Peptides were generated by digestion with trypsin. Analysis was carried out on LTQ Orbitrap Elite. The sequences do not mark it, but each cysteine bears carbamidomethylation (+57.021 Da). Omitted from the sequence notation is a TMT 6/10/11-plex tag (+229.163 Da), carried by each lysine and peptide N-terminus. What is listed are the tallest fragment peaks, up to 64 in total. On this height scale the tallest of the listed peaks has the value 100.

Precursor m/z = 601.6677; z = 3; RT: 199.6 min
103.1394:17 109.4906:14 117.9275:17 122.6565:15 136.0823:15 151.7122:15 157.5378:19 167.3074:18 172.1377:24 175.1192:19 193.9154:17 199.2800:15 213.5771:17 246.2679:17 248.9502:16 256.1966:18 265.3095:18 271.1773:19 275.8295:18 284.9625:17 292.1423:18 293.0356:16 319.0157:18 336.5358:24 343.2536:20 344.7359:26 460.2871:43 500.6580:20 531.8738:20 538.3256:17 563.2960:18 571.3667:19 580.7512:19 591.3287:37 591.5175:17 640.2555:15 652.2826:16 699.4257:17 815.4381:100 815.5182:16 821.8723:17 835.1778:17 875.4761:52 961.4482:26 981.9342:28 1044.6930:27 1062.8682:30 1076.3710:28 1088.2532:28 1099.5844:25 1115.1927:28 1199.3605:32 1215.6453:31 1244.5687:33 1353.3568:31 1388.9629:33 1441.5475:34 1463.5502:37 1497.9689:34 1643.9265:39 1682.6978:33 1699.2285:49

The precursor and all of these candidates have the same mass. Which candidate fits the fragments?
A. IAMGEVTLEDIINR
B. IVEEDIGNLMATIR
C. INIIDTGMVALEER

B fits best.

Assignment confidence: 0.99
Fragment matches: 175.12 y1, 271.18 y2-NH3, 343.25 b1, 460.29 y4, 571.37 b3, 591.33 y5, 815.44 b5, 875.48 y8, 1099.58 b8